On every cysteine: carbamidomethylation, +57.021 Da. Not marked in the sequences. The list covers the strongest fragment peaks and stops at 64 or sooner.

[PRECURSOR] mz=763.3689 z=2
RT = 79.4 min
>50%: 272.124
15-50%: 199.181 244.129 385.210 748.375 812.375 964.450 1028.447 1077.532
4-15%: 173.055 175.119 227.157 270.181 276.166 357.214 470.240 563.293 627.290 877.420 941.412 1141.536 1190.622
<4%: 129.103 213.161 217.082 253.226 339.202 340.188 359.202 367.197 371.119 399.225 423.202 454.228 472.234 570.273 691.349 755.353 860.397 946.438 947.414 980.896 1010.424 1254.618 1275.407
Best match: DGVLISEGQGFM(+15.99)TR - 0.99
Modified residues: oxidation on M12
Formula: C64H104N18O23S
Calculated mass: 1524.7242 Da
Mass error: -0.7 ppm
Backbone bonds with an ion: 12 of 13
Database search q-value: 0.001
Stretches of unproven order: D1-G2
Fragment matches:
* 272.124 = b3
* 1028.447 = y9
* 964.450 = y9-CH4SO
* 385.210 = b4
* 244.129 = a3
* 812.375 = y7
* 1077.532 = y10-CH4SO
* 748.375 = y7-CH4SO
* 1141.536 = y10
* 627.290 = y5
* 941.412 = y8
* 877.420 = y8-CH4SO
* 173.055 = b2
* 563.293 = y5-CH4SO
* 1190.622 = y11-CH4SO
* 276.166 = y2
* 270.181 = int GVL
* 357.214 = a4
* 175.119 = y1
* 1254.618 = y11
* 423.202 = y3
* 691.349 = y6-CH4SO
* 570.273 = y4
* 217.082 = int SE
* 1010.424 = y9-H2O
* 213.161 = int VL
* 359.202 = y3-CH4SO
* 367.197 = b4-H2O
* 755.353 = y6

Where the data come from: The material is from Homo sapiens. Conditions of this sample: strain: HEK293T. Protein digestion was performed with trypsin. The measurements were made on Q Exactive.